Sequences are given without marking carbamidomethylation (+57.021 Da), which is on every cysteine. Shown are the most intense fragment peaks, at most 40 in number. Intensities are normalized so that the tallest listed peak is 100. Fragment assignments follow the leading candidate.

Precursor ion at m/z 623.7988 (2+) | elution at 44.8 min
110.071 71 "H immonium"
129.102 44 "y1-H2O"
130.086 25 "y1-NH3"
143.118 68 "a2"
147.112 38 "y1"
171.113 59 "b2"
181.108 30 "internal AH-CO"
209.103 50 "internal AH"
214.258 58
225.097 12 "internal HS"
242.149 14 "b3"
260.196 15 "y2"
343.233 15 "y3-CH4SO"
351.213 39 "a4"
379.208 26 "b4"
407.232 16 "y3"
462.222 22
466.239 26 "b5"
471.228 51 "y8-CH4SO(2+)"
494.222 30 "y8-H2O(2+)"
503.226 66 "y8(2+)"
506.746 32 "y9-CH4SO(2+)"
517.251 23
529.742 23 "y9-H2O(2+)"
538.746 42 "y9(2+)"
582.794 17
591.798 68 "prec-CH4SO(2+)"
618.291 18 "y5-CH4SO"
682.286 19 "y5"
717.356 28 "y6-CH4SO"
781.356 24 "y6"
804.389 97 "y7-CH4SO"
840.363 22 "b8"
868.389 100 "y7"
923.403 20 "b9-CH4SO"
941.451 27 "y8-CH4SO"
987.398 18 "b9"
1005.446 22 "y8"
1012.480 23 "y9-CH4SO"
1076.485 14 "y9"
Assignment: AVAHSVCDM[Oxidation]IK, 99%
Modified residues: oxidation on M9 | Molecular formula: C51H87N15O17S2 | Share of listed intensity explained: 91% | Neutral mass: 1245.583 Da

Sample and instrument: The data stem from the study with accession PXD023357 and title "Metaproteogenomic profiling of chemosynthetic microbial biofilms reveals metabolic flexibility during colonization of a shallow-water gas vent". The sample: organism: microbial mat metagenome (Epsilon- and Gammaproteobacteria); material: filamentous microbial biofilm; setting: shallow-water marine gas vent, about 3 m depth; extract: total protein, Laemmli buffer and urea, in-gel trypsin digest; method: label-free nanoLC-MS/MS, C18, Q Exactive HF, data-dependent acquisition. Proteins were proteolysed with trypsin.